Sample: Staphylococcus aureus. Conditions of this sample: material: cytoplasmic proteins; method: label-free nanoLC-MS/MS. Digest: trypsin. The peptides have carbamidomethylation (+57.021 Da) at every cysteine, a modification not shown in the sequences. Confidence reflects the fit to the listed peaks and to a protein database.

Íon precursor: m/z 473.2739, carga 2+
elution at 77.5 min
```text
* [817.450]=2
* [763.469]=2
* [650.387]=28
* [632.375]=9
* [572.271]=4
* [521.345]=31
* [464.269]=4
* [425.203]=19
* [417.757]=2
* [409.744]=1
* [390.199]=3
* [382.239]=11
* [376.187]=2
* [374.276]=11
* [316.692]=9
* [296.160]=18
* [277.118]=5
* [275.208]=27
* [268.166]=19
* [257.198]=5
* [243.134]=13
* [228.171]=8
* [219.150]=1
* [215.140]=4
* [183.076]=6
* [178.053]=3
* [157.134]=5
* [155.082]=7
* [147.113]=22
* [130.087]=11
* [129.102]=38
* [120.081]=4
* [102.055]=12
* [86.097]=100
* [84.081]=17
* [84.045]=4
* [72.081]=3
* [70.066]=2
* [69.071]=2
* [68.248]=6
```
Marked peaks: y1 = 147.113, y2 = 275.208, y3 = 374.276, y4 = 521.345, y5 = 650.387, y6 = 763.469, y6(2+) = 382.239, y7(2+) = 417.757, b2 = 183.076, b3 = 296.160, b4 = 425.203, b5 = 572.271, y1-H2O = 129.102, y1-NH3 = 130.087, y2-H2O = 257.198, y5-H2O = 632.375, y5-H2O(2+) = 316.692, a1 = 84.045, a2 = 155.082, a3 = 268.166, p-H2O(2+) = 464.269, int. IE-CO = 215.140, int. VK = 228.171, int. IE = 243.134, int. EF = 277.118, int. EFV = 376.187, int. IEF = 390.199, V immonium = 72.081, K-NH3 immonium = 84.081, L/I immonium = 86.097, E immonium = 102.055, F immonium = 120.081
Rank 1: (-17.03)-QAIEFVKK
Probability: 99%
Mods: cyclisation to pyroglutamate on the N-terminus; Error: +0.1 ppm; Share of listed intensity explained: 95%; Bonds covered: 7 of 7; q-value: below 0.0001; Observed mass: 944.533 Da; Residues the ladder does not order: none